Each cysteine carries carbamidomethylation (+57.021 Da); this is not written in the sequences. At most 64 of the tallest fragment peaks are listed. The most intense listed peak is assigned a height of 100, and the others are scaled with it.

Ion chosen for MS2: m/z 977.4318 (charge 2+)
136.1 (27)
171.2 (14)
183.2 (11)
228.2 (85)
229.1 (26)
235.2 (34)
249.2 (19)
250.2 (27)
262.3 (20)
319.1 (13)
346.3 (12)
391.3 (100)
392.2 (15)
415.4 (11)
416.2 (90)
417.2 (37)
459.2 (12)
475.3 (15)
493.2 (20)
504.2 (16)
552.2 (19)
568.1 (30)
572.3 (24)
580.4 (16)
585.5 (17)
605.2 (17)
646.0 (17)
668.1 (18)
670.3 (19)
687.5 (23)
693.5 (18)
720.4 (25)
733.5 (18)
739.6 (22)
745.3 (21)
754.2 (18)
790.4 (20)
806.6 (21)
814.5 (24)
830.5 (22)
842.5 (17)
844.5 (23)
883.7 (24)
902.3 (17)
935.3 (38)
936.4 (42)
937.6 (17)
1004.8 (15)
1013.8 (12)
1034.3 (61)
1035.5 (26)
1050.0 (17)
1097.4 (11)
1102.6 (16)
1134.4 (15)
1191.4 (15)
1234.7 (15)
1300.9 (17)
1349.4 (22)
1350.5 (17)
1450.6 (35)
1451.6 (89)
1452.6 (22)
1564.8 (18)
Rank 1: INYITDSLVEDCDPHY
P(correct): 99%
Runners-up: none
Mods: only the fixed ones; Formula: C85H124N20O31S; Bonds covered: 9 of 15; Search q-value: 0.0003; Source protein: Glycerophosphodiester phosphodiesterase 1 (gde1, Q7ZUV3); Residues: 318-333; Species: Danio rerio; Measured neutral mass: 1952.849 Da; Residues whose order the peaks leave open: I1-N2, S7-L8, E10-D13, H15-Y16
Identified fragments:
- y2, 319.1
- y3, 416.2
- y7, 935.3
- y8, 1034.3
- y12, 1450.6
- b2, 228.2
- b3, 391.3
- b4, 504.2
- b5, 605.2
- b6, 720.4
- b7-NH3, 790.4
- immonium Y, 136.1
- b3 iso1, 392.2
- y8 iso1, 1035.5

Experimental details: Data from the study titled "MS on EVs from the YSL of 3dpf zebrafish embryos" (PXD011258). Sample source (organism): Danio rerio. The sample: material: extracellular vesicles. Digestion enzyme: trypsin. Peptides were fragmented with HCD and the spectra were recorded on LTQ Orbitrap. Expect fragment mass errors of up to 0.5 m/z.